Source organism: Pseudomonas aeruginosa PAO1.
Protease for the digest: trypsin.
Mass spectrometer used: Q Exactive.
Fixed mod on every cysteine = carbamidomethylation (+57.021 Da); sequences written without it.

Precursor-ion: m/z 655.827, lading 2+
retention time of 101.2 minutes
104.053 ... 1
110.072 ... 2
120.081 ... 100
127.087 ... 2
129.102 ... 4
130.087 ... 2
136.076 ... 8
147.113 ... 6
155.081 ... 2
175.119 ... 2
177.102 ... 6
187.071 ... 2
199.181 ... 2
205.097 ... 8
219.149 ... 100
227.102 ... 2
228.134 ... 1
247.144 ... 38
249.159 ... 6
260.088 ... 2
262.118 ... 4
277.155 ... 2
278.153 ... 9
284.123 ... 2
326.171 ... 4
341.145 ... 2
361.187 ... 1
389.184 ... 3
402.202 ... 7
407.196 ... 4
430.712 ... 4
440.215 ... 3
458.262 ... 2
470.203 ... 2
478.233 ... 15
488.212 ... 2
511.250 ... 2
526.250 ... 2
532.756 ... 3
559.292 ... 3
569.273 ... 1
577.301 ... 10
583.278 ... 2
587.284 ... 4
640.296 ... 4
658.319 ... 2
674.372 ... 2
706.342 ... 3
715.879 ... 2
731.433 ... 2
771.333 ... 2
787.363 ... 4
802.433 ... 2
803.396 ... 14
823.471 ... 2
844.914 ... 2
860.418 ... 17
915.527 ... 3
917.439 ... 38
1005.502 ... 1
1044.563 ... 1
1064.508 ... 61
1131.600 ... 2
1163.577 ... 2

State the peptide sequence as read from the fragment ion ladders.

Neutral precursor mass: 1309.639 Da, from m/z 655.827 at charge 2+.

Starting from water plus a proton (19.018), the y series reads from the C-terminus:
y1 147.113: +128.095 = K
y2 278.153: +131.040 = M
y3 407.196: +129.043 = E
y4 478.233: +71.037 = A
y5 577.301: +99.068 = V
y6 706.342: +129.041 = E
y7 803.396: +97.054 = P
y8 860.418: +57.022 = G
y9 917.439: +57.021 = G
y10 1064.508: +147.069 = F
y11 1163.577: +99.069 = V
Taking the last y ion from MH+ leaves 147.07 = F

Calculated mass 1309.638 Da; matched peptide FVFGGPEVAEMK.

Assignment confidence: confident
Peak identities: 147.11 is y1; 278.15 is y2; 407.20 is y3; 478.23 is y4; 577.30 is y5; 706.34 is y6; 803.40 is y7; 402.20 is y7++; 860.42 is y8; 430.71 is y8++; 917.44 is y9; 1064.51 is y10; 532.76 is y10++; 1163.58 is y11; 247.14 is b2; 129.10 is y1-H2O; 130.09 is y1-NH3; 389.18 is y3-H2O; 559.29 is y5-H2O; 219.15 is a2; 127.09 is internal GP-CO; 155.08 is internal GP; 177.10 is internal FG-CO; 205.10 is internal FG; 227.10 is internal PE; 262.12 is internal FGG; 284.12 is internal GPE; 326.17 is internal PEV; 341.15 is internal GGPE; 361.19 is internal VFGG; 526.25 is internal PEVAE; 104.05 is M immonium; 120.08 is F immonium